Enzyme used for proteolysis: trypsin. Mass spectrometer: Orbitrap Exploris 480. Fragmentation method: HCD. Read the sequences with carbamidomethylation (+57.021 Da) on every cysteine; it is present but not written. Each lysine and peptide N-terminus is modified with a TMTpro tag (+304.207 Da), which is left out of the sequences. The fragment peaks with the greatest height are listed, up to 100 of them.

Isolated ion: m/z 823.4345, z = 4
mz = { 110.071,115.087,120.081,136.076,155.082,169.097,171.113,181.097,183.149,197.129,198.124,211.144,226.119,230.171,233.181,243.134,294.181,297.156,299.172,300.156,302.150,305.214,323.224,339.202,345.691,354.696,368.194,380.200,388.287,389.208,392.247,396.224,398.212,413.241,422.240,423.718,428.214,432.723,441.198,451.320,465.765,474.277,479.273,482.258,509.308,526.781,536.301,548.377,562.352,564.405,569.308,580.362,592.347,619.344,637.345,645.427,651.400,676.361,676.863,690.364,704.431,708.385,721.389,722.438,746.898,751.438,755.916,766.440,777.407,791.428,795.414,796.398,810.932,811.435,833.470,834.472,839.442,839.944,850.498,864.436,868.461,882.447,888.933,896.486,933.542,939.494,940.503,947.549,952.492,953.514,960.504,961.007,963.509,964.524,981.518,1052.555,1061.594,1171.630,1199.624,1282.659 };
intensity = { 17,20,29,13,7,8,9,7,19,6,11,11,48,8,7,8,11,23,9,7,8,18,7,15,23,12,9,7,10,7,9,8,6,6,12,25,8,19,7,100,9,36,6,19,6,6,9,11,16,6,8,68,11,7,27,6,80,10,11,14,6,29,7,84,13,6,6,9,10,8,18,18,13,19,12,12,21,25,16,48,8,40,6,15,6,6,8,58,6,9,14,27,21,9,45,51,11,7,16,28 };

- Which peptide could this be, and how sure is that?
  SSGTASSVAFT(+79.97)PLQGLEIVNPQAAEK
Certainty: near certain

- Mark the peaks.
  * 451.32 = y1
* 722.44 = y4
* 651.40 = y3
* 580.36 = y2
* 947.55 = y6
* 1052.56 = b9
* 864.44 = b7-H2O
* 226.12 = internal-PQ
* 981.52 = b8
* 882.45 = b7
* 474.28 = y6²⁺
* 120.08 = imm. F
* 708.39 = b5
* 1282.66 = b11-H3PO4
* 637.35 = b4
* 297.16 = internal-PQA
* 963.51 = b8-H2O
* 183.15 = internal-PL-CO
* 795.41 = b6
* 305.21 = tag ion
* 1199.62 = b10
* 850.50 = y5
* 562.35 = y2-H2O
* 339.20 = internal-PLQ
* 834.47 = y5-NH3 isotope
* 833.47 = y5-NH3
* 1061.59 = y7
* 211.14 = internal-PL
* 198.12 = internal-PQ-CO
* 777.41 = b6-H2O
* 171.11 = internal-VA
* 299.17 = internal-LQG
* 536.30 = b3
* 392.25 = b1
* 465.77 = y6-NH3²⁺
* 368.19 = internal-PQAA
* 396.22 = internal-PLQG
* 428.21 = internal-QGLE
* 243.13 = internal-LE
* 619.34 = b4-H2O
* 300.16 = internal-GLE
* 1171.63 = a10
* 413.24 = internal-GLEI
* 509.31 = internal-PLQGL
* 704.43 = y4-H2O

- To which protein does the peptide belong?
  U4/U6 small nuclear ribonucleoprotein Prp31 (PRPF31, Q8WWY3), residues 445 to 470.

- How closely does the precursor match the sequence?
  The theoretical value, m/z 823.4346, yields a relative error of -0.1 ppm.

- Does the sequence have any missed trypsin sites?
  No.

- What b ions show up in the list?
  b1, b3, b4, b5, b6, b7, b8, b9 and b10.